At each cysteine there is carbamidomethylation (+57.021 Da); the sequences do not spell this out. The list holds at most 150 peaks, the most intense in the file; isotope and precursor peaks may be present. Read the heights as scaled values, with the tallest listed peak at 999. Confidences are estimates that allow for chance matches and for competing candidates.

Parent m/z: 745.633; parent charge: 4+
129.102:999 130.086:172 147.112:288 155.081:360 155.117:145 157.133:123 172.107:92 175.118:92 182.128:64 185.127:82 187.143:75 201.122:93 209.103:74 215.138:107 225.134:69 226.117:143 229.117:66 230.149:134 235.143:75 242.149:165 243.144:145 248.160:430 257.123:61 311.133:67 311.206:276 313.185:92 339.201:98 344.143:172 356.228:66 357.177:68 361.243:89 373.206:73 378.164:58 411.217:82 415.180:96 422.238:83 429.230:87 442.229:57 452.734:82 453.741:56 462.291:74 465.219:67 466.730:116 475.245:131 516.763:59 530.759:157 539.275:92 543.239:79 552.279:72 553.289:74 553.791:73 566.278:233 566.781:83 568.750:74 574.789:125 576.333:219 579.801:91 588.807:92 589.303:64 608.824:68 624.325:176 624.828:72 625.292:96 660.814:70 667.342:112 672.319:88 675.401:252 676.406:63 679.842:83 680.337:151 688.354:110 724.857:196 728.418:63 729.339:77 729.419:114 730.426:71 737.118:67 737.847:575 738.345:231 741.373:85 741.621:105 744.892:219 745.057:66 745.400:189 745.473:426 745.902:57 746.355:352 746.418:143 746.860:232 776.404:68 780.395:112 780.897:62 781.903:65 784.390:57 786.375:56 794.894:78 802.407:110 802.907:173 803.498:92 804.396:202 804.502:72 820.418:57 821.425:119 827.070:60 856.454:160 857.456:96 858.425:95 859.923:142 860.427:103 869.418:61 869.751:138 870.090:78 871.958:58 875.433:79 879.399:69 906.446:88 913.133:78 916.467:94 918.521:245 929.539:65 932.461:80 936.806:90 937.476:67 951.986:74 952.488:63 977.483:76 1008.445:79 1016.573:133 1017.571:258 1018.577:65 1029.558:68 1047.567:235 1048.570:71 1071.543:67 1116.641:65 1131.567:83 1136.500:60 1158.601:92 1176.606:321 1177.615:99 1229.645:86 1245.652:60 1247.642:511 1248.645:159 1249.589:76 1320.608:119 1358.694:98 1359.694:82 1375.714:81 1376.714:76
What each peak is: y_1 +K = 147.112, y_2 +T = 248.160, y_3 +L = 361.243, y_4 +T = 462.291, y_5 +N = 576.333, y_6 +V = 675.401, y_7 +K = 803.498, y_8 +D = 918.521, y_9 +E = 1047.567, y_10 +E = 1176.606, y_10²⁺ = 588.807, y_11 +A = 1247.642, y_11²⁺ = 624.325, y_12 +Q = 1375.714, y_12²⁺ = 688.354, y_14²⁺ +DL = 802.407, y_15²⁺ +D = 859.923, y_16²⁺ +L = 916.467, y_17²⁺ +A = 951.986, y_23³⁺ = 875.433, y_25³⁺ +AL = 936.806, b_1 +[Carbamyl]-K = 172.107, b_2 +A = 243.144, b_3 +L = 356.228, b_7 = 821.425, b_7²⁺ = 411.217, b_8²⁺ +Q = 475.245, b_9²⁺ +Q = 539.275, b_10²⁺ +A = 574.789, b_14²⁺ = 802.907, y_1-H2O = 129.102, y_1-NH3 = 130.086, y_2-H2O = 230.149, y_9-H2O = 1029.558, y_10-H2O = 1158.601, y_10-H2O²⁺ = 579.801, y_11-H2O = 1229.645, b_2-H2O = 225.134, b_2-NH3 = 226.117, b_3-NH3 = 339.201, b_6-NH3 = 667.342, b_7-NH3 = 804.396, b_8-NH3 = 932.461, b_8-NH3²⁺ = 466.730, b_9-NH3²⁺ = 530.759, b_10-NH3²⁺ = 566.278, b_12-H2O²⁺ = 679.842, b_12-NH3²⁺ = 680.337, b_13-NH3²⁺ = 737.847, b_15-NH3²⁺ = 858.425, precursor-NH3⁴⁺ = 741.373, internal AL-CO = 157.133, internal AL = 185.127, internal TL-CO = 187.143, internal LD-CO = 201.122, internal AH = 209.103, internal TL = 215.138, internal LD = 229.117, internal LQ = 242.149, internal QQ = 257.123, internal ALQ = 313.185, internal LDD = 344.143, internal DLQ = 357.177, internal ALDD = 415.180, internal ALQE = 442.229, internal AHQQ = 465.219, b_10-NH3²⁺ 13C = 566.781, y_10²⁺ 13C = 589.303, y_11²⁺ 13C = 624.828, y_6 13C = 676.406, b_13-NH3²⁺ 13C = 738.345, precursor-NH3⁴⁺ 13C = 741.621, y_7 13C = 804.502, y_15²⁺ 13C = 860.427, y_17²⁺ 13C = 952.488, y_9 13C = 1048.570, y_10 13C = 1177.615, y_11 13C = 1248.645, y_12 13C = 1376.714
First choice: [Carbamyl]-KALQEAHQQALDDLQAEEDKVNTLTK
Estimated probability: 99%
PTMs: carbamylation on the N-terminus | Formula: C125H207N37O47 | Matched intensity: 60% | Protein's organism: Homo sapiens | Precursor neutral mass: 2978.503 Da | Order not shown by the fragments: Q4-H7, D13-L14

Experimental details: Origin (species): Homo sapiens. Sample conditions: clinical group: histologically normal; time: fetal; material: heart; extract: basic reversed-phase peptide fractionation; method: basic reversed-phase fractionation, LTQ Orbitrap Elite; fraction: 28. Proteins were digested with trypsin. MS2 fragmentation method: HCD.